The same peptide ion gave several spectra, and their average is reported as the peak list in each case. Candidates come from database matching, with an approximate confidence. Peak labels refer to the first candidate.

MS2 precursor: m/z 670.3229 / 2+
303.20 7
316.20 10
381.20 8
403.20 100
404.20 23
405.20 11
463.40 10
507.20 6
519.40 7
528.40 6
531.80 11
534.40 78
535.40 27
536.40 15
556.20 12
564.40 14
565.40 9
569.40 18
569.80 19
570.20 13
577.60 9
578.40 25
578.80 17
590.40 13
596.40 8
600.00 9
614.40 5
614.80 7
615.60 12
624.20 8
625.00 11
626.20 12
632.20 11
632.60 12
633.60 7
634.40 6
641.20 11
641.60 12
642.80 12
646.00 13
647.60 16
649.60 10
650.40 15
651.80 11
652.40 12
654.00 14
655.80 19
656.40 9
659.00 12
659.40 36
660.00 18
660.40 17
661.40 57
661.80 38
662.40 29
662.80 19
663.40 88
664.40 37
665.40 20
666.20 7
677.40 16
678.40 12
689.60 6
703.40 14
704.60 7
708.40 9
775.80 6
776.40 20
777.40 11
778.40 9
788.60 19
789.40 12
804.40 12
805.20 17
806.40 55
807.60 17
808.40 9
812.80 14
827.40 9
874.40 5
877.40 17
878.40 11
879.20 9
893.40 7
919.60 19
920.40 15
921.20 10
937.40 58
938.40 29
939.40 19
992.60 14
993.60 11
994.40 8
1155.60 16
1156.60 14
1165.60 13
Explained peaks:
  403.20 y3
  404.20 y3 iso1
  534.40 y4
  535.40 y4 iso1
  578.40 y9^2
  659.40 b6-H2O
  661.40 precursor-H2O^2
  663.40 y5
  664.40 y5 iso1
  677.40 b6
  776.40 y6
  777.40 y6 iso1
  806.40 b7
  807.60 b7 iso1
  877.40 y7
  878.40 y7 iso1
  937.40 b8
  938.40 b8 iso1
  992.60 y8
  993.60 y8 iso1
  1155.60 y9
  1156.60 y9 iso1
  1165.60 b10
Leading candidate: ALYDTLEMPMR
Confidence in the match: very strong
Modified residues: none
Formula: C58H94N14O18S2
Intensity explained: 47%
Cleavages seen: 8 of 10

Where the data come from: Sample source (organism): Danio rerio. The fragments were produced by CID. Expect fragment mass errors of up to 0.5 m/z.